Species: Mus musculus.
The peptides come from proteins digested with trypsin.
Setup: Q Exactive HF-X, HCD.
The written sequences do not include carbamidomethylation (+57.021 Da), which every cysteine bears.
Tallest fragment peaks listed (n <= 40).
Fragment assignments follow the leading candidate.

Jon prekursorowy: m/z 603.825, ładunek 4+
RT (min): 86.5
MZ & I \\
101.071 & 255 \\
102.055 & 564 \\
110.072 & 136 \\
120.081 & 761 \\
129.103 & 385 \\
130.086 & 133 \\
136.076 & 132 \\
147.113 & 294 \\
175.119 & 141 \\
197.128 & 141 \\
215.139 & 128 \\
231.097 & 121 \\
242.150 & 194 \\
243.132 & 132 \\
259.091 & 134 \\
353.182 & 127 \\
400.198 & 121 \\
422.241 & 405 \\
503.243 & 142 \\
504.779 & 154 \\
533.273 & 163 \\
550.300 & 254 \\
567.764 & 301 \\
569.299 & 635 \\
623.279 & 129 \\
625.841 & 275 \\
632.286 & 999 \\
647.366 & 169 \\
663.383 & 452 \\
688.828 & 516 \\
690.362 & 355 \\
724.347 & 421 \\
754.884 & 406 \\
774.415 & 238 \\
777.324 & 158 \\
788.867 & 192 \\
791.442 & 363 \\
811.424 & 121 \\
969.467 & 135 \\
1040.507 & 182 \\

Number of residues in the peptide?
20 residues in total.

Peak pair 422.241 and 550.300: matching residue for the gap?
That is a gap of 128.059, so it matches glutamine (Q) (residue mass 128.059).

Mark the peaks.
101.071 is immonium Q, 102.055 is immonium E, 110.072 is immonium H, 120.081 is immonium F, 129.103 is y1-H2O, 130.086 is y1-NH3, 147.113 is y1, 215.139 is int. EL-CO, 231.097 is int. EE-CO, 242.150 is int. LQ, 243.132 is int. EL, 259.091 is int. EE, 422.241 is y3, 504.779 is b9(2+), 533.273 is y4-NH3, 550.300 is y4, 569.299 is b10(2+), 625.841 is b11(2+), 663.383 is y5, 690.362 is b12(2+), 754.884 is b13(2+), 774.415 is y6-NH3, 791.442 is y6, 811.424 is b14(2+)

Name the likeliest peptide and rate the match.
{"IKEHVSTVNELEELQLQFQK": 0.99}

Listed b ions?
b9, b10, b11, b12, b13 and b14.

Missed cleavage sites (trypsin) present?
1, C-terminal to K2.

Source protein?
GRIP and coiled-coil domain-containing protein 2 (Gcc2, Q8CHG3), residues 1106 to 1125.

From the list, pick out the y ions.
y1, y3, y4, y5 and y6.